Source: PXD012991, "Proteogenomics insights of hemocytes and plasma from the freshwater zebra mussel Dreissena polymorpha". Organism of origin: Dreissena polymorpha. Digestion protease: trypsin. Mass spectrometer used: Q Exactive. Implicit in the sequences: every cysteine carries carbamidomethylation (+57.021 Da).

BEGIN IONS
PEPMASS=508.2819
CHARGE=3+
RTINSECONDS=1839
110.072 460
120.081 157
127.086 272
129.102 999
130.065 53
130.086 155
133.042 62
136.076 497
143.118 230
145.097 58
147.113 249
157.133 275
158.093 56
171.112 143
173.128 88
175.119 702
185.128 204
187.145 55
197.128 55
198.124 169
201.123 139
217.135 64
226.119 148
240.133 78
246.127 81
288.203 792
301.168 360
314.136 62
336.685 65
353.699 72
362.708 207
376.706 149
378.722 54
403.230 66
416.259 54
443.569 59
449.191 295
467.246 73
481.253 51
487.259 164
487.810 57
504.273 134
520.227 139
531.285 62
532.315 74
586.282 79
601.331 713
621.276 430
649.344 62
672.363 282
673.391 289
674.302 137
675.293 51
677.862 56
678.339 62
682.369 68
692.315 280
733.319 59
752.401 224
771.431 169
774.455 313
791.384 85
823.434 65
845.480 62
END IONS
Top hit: HKQSSLAVAPTDLR, probability 98%
Calculated mass: 1521.8263 Da
Precursor error: -1.6 ppm
Bonds covered: 8 of 13
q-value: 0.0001
Protein match: Connector enhancer of kinase suppressor of ras 2 (DPMN_046561, A0A9D4I2B7)
Annotation: 110.072: imm. H, 158.093: y1-17, 175.119: y1, 288.203: y2, 301.168: y5^2, 314.136: int. PTD, 336.685: y6^2, 376.706: b7^2, 403.230: y3, 481.253: b4, 487.259: y4-17, 504.273: y4, 601.331: y5, 672.363: y6, 752.401: b7, 771.431: y7